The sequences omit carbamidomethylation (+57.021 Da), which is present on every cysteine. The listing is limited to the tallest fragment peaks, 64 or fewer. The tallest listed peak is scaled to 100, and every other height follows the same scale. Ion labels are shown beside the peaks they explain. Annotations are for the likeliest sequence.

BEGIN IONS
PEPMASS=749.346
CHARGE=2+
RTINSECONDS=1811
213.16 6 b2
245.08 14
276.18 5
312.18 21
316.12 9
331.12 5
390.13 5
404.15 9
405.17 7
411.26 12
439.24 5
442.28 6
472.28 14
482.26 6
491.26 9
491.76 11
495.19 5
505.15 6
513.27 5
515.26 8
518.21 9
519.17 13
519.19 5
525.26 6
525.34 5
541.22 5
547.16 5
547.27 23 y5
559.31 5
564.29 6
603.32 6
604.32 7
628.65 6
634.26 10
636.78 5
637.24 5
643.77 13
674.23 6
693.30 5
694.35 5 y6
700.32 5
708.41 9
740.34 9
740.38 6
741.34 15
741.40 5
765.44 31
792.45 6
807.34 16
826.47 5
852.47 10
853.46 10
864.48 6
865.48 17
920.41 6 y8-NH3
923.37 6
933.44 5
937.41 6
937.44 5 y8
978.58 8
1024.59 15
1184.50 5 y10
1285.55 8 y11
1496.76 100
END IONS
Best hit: VITSCNEFAEAEK
Assignment confidence: 90%
PTMs: only the fixed ones
Formula: C63H100N16O24S
Matched intensity: 9%
Bond coverage: 5 of 12
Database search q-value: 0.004
Stretches of unproven order: V1-I2, S4-C5, N6-E7, A9-K13

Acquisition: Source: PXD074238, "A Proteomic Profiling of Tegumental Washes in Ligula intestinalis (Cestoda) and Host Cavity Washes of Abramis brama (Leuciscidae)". Experimental condition: extract: PBS wash with protease inhibitors. For digestion, trypsin was used. Instrument: timsTOF Pro.